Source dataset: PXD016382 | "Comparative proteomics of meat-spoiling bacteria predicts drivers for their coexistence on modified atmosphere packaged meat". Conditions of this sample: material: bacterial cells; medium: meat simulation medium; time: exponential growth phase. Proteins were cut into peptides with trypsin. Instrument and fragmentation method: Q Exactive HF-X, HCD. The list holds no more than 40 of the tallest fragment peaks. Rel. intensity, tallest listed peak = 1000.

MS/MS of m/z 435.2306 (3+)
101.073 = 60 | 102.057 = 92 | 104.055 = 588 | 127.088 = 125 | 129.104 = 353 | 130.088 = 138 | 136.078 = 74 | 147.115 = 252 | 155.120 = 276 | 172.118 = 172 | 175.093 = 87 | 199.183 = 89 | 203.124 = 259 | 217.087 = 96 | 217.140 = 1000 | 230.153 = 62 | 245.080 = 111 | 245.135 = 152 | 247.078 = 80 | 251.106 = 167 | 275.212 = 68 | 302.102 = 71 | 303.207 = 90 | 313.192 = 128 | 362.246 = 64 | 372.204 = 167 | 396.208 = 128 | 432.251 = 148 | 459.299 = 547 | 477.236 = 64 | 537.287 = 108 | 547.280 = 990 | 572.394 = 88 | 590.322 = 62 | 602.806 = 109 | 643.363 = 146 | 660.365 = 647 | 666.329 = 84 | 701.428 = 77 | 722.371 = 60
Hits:
- VMDEQELPSKK: firm
Molecular formula: C55H94N14O20S | Calculated mass: 1302.6490 Da | Explained intensity: 36% | Backbone bonds with an ion: 7 of 10 | Protein match: Ribosomal RNA small subunit methyltransferase I (rsmI, A0AAW8R5R4) | Protein positions: 259-269 | Organism: Carnobacterium divergens | Order taken from the database: D3-Q5, E6-L7
Ions assigned: 101.073: Q immonium; 102.057: E immonium; 104.055: M immonium; 129.104: y1-H2O; 130.088: y1-NH3; 147.115: y1; 203.124: a2; 230.153: y4^2; 275.212: y2; 313.192: int. PSK; 362.246: y3; 459.299: y4; 537.287: y9^2; 602.806: y10^2; 701.428: y6